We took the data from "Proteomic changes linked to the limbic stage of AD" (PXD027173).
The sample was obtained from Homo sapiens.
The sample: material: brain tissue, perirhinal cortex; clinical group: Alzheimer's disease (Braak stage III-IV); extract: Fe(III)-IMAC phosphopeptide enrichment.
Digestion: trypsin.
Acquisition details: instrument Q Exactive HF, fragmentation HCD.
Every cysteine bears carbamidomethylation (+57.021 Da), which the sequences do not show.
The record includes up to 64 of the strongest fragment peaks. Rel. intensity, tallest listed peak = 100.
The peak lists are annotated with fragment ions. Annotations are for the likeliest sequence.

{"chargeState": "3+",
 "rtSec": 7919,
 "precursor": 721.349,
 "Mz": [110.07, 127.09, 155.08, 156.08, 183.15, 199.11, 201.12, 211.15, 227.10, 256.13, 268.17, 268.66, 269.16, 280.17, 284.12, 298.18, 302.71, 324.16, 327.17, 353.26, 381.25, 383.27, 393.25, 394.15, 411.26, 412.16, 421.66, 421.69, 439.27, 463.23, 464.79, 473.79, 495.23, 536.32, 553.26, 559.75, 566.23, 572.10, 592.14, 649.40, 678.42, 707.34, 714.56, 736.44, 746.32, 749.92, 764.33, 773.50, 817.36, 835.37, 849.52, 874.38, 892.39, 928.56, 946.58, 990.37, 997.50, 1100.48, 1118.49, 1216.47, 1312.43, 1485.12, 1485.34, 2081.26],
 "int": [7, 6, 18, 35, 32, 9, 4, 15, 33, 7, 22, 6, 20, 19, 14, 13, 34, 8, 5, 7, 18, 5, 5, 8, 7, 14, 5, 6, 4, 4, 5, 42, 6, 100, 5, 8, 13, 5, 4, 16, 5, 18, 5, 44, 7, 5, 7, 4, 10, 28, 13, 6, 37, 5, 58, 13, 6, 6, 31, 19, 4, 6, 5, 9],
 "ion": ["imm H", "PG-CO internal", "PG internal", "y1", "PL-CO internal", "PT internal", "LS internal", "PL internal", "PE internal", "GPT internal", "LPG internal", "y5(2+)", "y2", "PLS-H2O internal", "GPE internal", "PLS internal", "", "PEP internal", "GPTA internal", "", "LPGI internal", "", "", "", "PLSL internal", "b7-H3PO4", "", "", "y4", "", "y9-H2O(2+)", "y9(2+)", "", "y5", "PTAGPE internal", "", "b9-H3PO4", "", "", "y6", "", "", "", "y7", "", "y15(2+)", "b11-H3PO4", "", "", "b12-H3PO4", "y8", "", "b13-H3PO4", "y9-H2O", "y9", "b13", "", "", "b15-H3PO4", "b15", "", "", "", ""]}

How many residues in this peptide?
Residues: 24.

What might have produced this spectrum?
GGGGGGS(ph)PGPTAGPEPLSLPGILH
Confidence: high